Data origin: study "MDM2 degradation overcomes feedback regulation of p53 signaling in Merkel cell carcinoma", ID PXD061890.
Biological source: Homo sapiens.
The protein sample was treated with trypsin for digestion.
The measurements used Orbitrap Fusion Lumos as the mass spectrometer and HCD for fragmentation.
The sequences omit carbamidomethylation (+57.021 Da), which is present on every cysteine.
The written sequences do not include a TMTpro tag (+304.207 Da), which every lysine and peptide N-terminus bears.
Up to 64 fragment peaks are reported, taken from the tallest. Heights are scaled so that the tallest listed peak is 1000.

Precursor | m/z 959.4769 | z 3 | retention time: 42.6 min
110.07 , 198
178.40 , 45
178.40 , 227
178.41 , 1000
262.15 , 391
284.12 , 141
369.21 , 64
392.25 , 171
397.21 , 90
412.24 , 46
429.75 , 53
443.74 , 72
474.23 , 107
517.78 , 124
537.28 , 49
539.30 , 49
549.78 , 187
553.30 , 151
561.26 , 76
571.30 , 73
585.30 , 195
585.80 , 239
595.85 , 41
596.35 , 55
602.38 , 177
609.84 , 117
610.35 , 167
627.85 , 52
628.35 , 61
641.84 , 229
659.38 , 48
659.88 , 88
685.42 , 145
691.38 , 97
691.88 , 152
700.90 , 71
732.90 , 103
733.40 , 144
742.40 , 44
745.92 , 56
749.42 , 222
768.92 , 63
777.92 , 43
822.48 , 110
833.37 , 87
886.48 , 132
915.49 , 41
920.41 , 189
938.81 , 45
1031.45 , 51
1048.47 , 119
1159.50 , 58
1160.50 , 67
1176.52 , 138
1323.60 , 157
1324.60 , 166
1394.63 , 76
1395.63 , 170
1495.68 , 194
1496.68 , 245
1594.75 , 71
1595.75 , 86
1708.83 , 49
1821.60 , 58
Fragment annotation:
ion	m/z
y2 +SR	262.15
y4 +PD	474.23
y5 +S	561.26
y8 +GSQ	833.37
y9 +S	920.41
y10 +Q	1048.47
y11 +Q	1176.52
y12 +F	1323.60
y13 +A	1394.63
y14 +T	1495.68
y15 +V	1594.75
b1 +S	392.25
b3 +PL	602.38
b4 +M(ox)	749.42
b5 +H	886.48
b5^2	443.74
b7^2 +PD	549.78
b8^2 +A	585.30
b9^2 +L	641.84
b10^2 +V	691.38
y10-17	1031.45
y11-17	1159.50
b4-64	685.42
b5-64	822.48
b11-18^2	732.90
internal PDA	284.12
internal PDAL	397.21
imm(H)	110.07
b8^2 13C	585.80
b10^2 13C	691.88
b11-18^2 13C	733.40
y11-17 13C	1160.50
y12 13C	1324.60
y14 13C	1496.68
y15 13C	1595.75
Leading candidate: SPLM(ox)HPDALVTAFQQSGSQSPDSR - 99%
Modified residues: oxidation on M4 | Theoretical neutral mass: 2875.4095 Da | Intensity explained: 62% | Bonds covered: 17 of 23 | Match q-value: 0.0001 | Measured neutral mass: 2875.409 Da | Residues the ladder does not order: P2-L3, P6-D7, G17-Q19, P21-D22, S23-R24